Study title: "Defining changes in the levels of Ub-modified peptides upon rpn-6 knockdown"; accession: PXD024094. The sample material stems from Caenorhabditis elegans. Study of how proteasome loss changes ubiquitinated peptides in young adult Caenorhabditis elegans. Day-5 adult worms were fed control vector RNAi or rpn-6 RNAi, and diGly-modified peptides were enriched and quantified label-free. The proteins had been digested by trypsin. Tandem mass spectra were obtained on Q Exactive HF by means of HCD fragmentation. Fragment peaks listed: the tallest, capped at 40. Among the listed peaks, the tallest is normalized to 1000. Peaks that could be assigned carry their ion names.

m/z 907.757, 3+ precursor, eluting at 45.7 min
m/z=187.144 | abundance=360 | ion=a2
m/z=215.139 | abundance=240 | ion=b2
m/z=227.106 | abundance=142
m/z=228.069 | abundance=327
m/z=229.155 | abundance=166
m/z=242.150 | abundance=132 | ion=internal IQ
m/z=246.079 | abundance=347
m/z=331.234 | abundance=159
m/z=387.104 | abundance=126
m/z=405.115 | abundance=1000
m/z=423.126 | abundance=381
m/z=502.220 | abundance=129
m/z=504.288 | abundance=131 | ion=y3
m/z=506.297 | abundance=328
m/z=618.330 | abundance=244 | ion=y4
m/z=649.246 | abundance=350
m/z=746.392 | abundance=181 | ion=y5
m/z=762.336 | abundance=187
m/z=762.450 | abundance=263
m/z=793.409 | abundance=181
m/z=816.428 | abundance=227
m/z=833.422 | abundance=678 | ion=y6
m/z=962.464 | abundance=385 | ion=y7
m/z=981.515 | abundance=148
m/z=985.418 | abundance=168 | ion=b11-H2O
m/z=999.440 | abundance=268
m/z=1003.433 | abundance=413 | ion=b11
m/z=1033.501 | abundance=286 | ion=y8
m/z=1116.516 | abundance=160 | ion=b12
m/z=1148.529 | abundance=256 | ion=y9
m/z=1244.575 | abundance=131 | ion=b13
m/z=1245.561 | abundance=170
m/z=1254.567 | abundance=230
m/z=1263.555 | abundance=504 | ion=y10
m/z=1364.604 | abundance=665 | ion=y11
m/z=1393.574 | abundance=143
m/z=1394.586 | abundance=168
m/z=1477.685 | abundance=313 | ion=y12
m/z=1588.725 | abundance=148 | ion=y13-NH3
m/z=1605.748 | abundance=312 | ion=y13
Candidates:
  ITGGGNTSDEAIQLTDDAESQNSK[+114.0429]R [99%]
Chemical formula: C107H177N35O48; Matched intensity: 51%; Backbone bonds with an ion: 13 of 24; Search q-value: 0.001; Protein match: Serine incorporator 1 (CELE_Y57E12AL.1, H2KZT9); Residues: 349-373; Observed mass: 2720.249 Da; Order not shown by the fragments: I1-T2, G3-A11, S23-R25